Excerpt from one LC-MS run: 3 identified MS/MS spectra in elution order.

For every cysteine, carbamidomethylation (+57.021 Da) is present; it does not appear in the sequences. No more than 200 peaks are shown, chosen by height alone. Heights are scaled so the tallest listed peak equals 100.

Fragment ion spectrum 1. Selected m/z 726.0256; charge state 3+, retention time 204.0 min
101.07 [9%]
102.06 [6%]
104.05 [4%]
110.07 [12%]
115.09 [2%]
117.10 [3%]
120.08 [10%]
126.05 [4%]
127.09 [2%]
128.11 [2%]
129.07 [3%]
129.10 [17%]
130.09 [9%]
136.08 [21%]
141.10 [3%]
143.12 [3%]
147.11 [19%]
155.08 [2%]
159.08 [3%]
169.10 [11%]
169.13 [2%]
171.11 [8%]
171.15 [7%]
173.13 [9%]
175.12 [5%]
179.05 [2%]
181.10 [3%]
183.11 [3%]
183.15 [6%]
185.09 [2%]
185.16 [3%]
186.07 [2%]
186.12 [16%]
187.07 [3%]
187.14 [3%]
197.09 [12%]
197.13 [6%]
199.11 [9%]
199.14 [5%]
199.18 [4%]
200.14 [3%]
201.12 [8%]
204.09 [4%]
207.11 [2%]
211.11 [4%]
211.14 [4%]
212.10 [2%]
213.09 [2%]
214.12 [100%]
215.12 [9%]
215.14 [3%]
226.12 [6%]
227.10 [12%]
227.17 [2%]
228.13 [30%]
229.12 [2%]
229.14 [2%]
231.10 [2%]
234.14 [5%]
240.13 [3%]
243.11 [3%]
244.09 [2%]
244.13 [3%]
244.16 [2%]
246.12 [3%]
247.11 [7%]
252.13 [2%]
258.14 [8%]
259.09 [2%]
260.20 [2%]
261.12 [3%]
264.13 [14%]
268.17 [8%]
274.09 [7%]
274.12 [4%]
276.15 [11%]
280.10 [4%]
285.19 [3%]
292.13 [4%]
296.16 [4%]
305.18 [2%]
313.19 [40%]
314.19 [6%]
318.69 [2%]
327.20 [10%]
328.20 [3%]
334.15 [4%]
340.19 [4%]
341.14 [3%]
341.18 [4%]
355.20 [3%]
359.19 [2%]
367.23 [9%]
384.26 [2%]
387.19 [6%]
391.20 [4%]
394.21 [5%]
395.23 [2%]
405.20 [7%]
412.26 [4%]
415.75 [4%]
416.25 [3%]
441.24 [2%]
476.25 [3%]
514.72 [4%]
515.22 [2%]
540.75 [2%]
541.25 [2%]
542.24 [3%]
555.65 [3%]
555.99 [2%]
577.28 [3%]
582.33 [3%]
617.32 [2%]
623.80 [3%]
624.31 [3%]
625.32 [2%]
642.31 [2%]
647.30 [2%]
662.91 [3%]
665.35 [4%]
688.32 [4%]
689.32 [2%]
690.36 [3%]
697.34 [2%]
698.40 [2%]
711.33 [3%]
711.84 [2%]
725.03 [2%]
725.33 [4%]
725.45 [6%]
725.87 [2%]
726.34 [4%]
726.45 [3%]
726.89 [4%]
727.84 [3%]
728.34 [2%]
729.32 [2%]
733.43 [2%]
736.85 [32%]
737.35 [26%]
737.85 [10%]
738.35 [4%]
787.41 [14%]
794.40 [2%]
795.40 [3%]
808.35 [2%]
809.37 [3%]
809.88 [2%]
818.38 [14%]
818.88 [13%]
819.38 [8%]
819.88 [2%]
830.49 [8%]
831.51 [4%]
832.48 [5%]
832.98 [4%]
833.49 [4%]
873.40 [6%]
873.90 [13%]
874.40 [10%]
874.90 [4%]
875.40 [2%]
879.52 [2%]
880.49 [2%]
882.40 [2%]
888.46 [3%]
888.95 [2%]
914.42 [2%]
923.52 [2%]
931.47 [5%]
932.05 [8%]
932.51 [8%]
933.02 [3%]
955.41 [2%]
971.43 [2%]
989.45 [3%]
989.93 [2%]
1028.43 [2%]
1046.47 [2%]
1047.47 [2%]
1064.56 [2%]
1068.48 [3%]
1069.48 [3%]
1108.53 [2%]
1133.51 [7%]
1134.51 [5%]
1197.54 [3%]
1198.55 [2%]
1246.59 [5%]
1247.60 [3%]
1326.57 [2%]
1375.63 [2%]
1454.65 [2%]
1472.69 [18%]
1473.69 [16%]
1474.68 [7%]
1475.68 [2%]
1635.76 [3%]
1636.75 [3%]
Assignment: VNVVQYPELSDHEFIEEK at M+1
Chance of being right: 90%
Peak assignments:
214.12  b2
313.19  b3
736.85  y12^2
228.13  VQ internal
737.35  y12^2 isotope
136.08  immonium Y
147.11  y1
1472.69  y12
129.10  y1-H2O
186.12  a2
1473.69  y12 isotope
818.38  y13^2
264.13  QY-CO internal
818.88  y13^2 isotope
873.90  y14-NH3^2
197.09  b2-NH3
227.10  PE internal
110.07  immonium H
276.15  y2
737.85  y12^2 2nd isotope
120.08  immonium F
874.40  y14-NH3^2 isotope
327.20  VVQ internal
101.07  immonium Q
173.13  LS-CO internal
215.12  b2 isotope
199.11  PE-CO internal
130.09  y1-NH3
819.38  y13^2 2nd isotope
201.12  LS internal
258.14  y2-H2O
1133.51  y9
405.20  y3
1474.68  y12 2nd isotope
171.15  VV-CO internal
102.06  immonium E
873.40  y14-H2O^2
387.19  y3-H2O
314.19  b3 isotope
1246.59  y10
1134.51  y9 isotope
199.14  VV internal
874.90  y14-NH3^2 2nd isotope
296.16  b3-NH3
292.13  QY internal
340.19  PEL internal
412.26  b4
688.32  y11^2
738.35  y12^2 3rd isotope
665.35  y5
200.14  VQ-CO internal
285.19  a3
727.84  y12-H2O^2
623.80  y10^2
809.37  y13-H2O^2
542.24  PELSD internal
261.12  YP internal
183.11  LS-H2O internal
1635.76  y13
795.40  y6 isotope
1247.60  y10 isotope
229.14  VQ internal isotope
1475.68  y12 3rd isotope
1375.63  y11
875.40  y14-NH3^2 3rd isotope
794.40  y6
395.23  b4-NH3
1046.47  y8
882.40  y14^2
728.34  y12-H2O^2 isotope
809.88  y13-H2O^2 isotope
259.09  EE internal
441.24  NVVQ internal
231.10  EE-CO internal
819.88  y13^2 3rd isotope
914.42  y7-NH3
1047.47  y8 isotope
384.26  a4

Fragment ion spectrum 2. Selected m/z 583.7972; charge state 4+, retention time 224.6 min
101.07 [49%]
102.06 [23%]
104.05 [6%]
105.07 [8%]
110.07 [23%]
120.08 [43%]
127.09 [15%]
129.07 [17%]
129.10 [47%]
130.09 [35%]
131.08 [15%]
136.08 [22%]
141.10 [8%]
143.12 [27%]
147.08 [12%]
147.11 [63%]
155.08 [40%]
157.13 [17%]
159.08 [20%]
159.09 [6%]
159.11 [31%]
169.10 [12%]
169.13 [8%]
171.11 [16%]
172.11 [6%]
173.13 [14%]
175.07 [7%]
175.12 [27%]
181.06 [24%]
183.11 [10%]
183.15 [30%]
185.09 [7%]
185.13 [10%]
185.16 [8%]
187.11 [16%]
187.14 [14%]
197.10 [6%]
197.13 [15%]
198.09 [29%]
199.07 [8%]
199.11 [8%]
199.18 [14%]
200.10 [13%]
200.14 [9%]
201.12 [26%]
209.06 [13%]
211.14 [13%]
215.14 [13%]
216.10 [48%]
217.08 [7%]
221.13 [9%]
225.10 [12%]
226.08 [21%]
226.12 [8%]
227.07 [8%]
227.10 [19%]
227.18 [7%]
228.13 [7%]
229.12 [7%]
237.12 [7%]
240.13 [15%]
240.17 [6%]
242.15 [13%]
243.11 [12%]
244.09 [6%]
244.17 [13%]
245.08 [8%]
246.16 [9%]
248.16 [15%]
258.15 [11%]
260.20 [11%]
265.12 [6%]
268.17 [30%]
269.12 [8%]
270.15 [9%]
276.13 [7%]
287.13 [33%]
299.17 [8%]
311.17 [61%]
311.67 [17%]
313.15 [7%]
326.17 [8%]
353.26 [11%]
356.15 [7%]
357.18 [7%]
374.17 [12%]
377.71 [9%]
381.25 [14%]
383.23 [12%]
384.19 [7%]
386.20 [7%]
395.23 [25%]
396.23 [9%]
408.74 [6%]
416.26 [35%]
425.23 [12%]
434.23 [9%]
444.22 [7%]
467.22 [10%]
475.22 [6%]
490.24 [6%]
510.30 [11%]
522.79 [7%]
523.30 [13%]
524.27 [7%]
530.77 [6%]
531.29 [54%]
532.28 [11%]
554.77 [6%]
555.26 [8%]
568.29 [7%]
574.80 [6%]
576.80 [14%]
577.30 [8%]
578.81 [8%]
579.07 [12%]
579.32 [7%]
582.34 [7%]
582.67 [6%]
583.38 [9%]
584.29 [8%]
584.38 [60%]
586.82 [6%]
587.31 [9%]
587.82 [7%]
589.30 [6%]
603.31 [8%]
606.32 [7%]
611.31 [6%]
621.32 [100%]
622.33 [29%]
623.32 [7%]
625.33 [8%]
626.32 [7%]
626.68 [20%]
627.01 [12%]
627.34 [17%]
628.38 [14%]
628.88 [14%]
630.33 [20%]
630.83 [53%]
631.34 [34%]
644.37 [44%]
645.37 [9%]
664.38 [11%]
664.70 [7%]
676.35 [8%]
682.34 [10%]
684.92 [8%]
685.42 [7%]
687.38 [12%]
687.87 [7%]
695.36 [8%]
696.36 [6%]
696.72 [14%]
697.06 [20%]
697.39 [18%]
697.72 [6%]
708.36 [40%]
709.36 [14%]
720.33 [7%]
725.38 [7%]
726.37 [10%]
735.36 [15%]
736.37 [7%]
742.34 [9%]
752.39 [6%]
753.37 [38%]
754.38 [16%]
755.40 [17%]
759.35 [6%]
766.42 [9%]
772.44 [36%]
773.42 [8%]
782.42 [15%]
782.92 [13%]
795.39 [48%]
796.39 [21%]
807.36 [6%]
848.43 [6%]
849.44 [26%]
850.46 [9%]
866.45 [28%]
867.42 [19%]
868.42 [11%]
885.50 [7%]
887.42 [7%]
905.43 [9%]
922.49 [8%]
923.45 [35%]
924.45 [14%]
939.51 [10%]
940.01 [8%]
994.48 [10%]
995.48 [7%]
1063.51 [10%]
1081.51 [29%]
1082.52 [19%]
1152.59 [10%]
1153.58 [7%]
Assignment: GPLLEDGALSQAVSAGASSPEFTK
Chance of being right: 99%
Peak assignments:
621.32  y5
147.11  y1
311.17  y5^2
101.07  immonium Q
216.10  SAG internal
795.39  y7
129.10  y1-H2O
120.08  immonium F
708.36  y6
155.08  b2
130.09  y1-NH3
923.45  y9
287.13  SQA internal
268.17  b3
1081.51  y11
622.33  y5 isotope
198.09  SAG-H2O internal
866.45  b9
395.23  y3
102.06  immonium E
796.39  y7 isotope
1082.52  y11 isotope
311.67  y5^2 isotope
248.16  y2
127.09  a2
735.36  b8-H2O
240.13  AVS-H2O internal
381.25  b4
924.45  y9 isotope
709.36  y6 isotope
200.10  AGA internal
242.15  GAL internal
374.17  PEF internal
353.26  a4
258.15  AVS internal
1152.59  b12
682.34  b7
994.48  y10
1063.51  y11-H2O
905.43  y9-H2O
396.23  y3 isotope
269.12  SQA-H2O internal
299.17  QAV internal
603.31  y5-H2O
386.20  SQAV internal
357.18  DGAL internal
524.27  y4
736.37  b8-H2O isotope
568.29  PLLED internal
995.48  y10 isotope
244.09  DGA internal
475.22  PEFT internal
240.17  a3

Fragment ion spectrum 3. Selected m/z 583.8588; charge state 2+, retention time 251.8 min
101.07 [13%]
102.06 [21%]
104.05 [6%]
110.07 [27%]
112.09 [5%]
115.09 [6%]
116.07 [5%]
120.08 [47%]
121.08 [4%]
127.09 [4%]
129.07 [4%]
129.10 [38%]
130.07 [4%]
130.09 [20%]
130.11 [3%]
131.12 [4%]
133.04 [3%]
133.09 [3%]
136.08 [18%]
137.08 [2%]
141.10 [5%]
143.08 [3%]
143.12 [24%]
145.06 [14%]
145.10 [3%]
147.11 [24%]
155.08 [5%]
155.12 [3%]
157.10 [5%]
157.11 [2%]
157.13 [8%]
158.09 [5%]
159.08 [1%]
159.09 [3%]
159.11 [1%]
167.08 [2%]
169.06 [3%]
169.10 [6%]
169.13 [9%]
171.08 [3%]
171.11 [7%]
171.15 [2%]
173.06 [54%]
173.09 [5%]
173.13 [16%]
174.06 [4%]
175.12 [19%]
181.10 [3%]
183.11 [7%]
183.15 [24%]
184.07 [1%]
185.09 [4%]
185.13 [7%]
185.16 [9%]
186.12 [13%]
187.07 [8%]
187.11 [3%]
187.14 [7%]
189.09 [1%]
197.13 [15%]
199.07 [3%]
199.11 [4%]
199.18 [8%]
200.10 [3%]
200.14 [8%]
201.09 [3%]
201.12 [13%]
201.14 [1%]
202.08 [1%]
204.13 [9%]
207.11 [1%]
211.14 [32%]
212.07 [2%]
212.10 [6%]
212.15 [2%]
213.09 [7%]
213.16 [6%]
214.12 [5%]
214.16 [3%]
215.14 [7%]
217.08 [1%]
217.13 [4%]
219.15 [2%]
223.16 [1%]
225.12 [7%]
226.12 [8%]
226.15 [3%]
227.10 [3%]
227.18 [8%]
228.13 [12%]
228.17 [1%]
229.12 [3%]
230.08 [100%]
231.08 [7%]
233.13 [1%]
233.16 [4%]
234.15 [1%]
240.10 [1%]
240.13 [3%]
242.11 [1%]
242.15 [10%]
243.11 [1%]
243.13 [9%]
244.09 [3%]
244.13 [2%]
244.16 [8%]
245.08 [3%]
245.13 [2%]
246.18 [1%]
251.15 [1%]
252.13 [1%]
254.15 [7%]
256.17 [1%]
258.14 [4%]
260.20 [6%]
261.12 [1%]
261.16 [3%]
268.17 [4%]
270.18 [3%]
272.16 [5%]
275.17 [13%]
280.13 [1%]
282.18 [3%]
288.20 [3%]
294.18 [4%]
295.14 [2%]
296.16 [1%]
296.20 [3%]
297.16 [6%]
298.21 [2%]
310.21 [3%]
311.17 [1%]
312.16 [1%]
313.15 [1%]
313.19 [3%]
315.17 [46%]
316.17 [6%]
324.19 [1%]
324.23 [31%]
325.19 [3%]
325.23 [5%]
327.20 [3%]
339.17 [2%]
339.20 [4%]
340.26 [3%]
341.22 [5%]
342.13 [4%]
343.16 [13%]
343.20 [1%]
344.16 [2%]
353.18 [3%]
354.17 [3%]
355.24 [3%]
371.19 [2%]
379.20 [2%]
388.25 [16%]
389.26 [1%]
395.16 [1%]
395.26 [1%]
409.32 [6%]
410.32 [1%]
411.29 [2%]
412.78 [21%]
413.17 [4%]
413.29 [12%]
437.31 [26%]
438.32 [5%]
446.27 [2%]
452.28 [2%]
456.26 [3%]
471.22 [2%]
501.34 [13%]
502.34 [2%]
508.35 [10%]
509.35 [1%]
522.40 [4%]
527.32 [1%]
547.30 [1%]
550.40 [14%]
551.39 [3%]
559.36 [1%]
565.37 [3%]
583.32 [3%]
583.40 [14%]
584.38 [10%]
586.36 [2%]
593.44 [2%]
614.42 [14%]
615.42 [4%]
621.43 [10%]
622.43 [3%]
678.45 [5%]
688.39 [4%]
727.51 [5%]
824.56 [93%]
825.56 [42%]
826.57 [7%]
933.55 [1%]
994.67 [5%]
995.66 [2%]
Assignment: (carb)-EGIPLIILAGK
Chance of being right: 99%
Peak assignments:
230.08  b2
824.56  y8
173.06  b1
315.17  a3
825.56  y8 isotope
129.10  y1-H2O
324.23  IPL internal
437.31  IPLI internal
147.11  y1
102.06  immonium E
412.78  y8^2
130.09  y1-NH3
388.25  y4
614.42  y6
550.40  PLIIL internal
145.06  a1
275.17  y3
343.16  b3
501.34  y5
186.12  y2-H2O
413.29  y8^2 isotope
242.15  LAG internal
621.43  PLIILA internal
204.13  y2
231.08  b2 isotope
826.57  y8 2nd isotope
316.17  a3 isotope
727.51  y7
438.32  IPLI internal isotope
325.23  IPL internal isotope
994.67  y10
268.17  GIP internal
615.42  y6 isotope
258.14  y3-NH3
174.06  b1 isotope
622.43  PLIILA internal isotope
340.26  LII internal
551.39  PLIIL internal isotope
187.11  y2-NH3
355.24  ILAG internal
130.11  y1-H2O isotope
411.29  IILA internal
502.34  y5 isotope
344.16  b3 isotope
212.07  b2-H2O
298.21  ILA internal
389.26  y4 isotope
202.08  a2

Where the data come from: Sampled organism(s): Homo sapiens. Single-run proteomic profiling of ovarian cancer cell lines, immortalized ovarian surface epithelial cells, primary fallopian tube epithelial cells and high-grade serous ovarian tumours. Cell lines fall into epithelial, clear cell and mesenchymal proteome groups, compared with tumour tissue. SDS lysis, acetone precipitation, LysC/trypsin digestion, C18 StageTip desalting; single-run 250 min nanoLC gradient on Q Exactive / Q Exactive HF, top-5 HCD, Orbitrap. Sample conditions: material: cell line; strain: TYKNUCP. Protease used: trypsin. Peptides were fragmented with HCD.